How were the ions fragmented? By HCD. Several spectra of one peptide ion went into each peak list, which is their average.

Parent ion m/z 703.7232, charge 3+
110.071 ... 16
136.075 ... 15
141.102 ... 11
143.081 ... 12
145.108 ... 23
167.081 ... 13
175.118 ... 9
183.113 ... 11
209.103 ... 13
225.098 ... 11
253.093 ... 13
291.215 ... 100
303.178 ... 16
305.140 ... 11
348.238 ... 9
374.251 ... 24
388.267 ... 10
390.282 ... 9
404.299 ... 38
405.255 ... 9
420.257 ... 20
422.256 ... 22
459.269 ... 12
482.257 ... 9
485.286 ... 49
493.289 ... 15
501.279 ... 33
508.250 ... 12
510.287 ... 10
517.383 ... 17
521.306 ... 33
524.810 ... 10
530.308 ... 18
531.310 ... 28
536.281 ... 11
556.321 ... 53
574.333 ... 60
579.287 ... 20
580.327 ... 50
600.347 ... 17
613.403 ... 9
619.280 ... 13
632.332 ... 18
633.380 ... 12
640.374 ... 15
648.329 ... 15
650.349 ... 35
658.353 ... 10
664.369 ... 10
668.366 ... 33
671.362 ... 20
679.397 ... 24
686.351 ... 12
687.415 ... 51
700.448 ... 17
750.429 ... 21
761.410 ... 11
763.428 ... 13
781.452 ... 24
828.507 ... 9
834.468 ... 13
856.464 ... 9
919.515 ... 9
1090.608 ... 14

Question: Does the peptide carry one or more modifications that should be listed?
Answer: Yes. What should be reported: an iTRAQ 4-plex tag on the N-terminus, carbamidomethylation on C1 and an iTRAQ 4-plex tag on K17.

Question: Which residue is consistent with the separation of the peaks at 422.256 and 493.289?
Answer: The interval measures 71.033 and matches alanine (A), residue mass 71.037.

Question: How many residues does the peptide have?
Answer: The peptide has 17 residues.

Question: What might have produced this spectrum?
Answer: [iTRAQ4plex]-C[Carbamidomethyl]IIHLHTPATAAVSAMK[iTRAQ4plex], 99%

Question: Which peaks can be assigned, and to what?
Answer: H immonium (110.071), tag ion (145.108), y1 (291.215), b1 (305.140), y2 (422.256), y3 (493.289), b7-H2O 2+ (501.279), b7 2+ (510.287), b3 (531.310), y4 (580.327), a4 (640.374), b4-H2O (650.349), b4 (668.366), b11-H2O 2+ (671.362), y5 (679.397), y6 (750.429), b5-H2O (763.428), b5 (781.452), y10 (1090.608)